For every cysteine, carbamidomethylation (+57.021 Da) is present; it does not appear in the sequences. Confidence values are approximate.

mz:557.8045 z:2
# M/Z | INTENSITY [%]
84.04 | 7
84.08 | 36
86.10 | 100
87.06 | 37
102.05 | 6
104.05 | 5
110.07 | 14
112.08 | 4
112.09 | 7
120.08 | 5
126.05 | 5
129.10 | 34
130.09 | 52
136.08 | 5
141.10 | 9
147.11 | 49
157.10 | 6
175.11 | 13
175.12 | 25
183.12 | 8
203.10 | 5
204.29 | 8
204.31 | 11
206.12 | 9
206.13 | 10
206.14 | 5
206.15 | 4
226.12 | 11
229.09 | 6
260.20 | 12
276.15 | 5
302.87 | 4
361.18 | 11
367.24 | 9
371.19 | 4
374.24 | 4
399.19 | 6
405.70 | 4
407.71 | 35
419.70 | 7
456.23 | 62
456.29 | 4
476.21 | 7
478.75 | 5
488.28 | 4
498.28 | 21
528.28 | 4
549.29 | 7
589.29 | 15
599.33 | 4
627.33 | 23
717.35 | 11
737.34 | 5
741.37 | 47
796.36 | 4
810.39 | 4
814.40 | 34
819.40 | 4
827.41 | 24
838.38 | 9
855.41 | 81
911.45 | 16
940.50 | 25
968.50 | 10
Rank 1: [Delta:H(2)C(2)]-RLAMENNIK, probability 80%
Observed mass: 1113.594 Da
Interpreted peaks: {"Imm-E-H2O": 84.04, "Imm-K-NH3": 84.08, "Imm-L/I": 86.10, "Imm-N": 87.06, "Imm-E": 102.05, "Imm-M": 104.05, "Imm-R-NH3": 112.09, "y1-H2O": 129.10, "y1-NH3": 130.09, "y1": 147.11, "b1": 183.12, "NN internal": 229.09, "y2": 260.20, "b3": 367.24, "b6²⁺": 371.19, "y3": 374.24, "b7-NH3²⁺": 419.70, "y4": 488.28, "b4": 498.28, "precursor-NH3²⁺": 549.29, "a5": 599.33, "b5": 627.33, "b6": 741.37, "y7": 819.40, "a7": 827.41, "b7-NH3": 838.38, "b7": 855.41, "a8": 940.50, "b8": 968.50}

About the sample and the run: The biological source of the sample is Mus musculus. Sample conditions: treatment: anti-DBT antibody pull-down. The peptides come from proteins digested with trypsin. The instrument was Q Exactive, and the fragmentation method was HCD.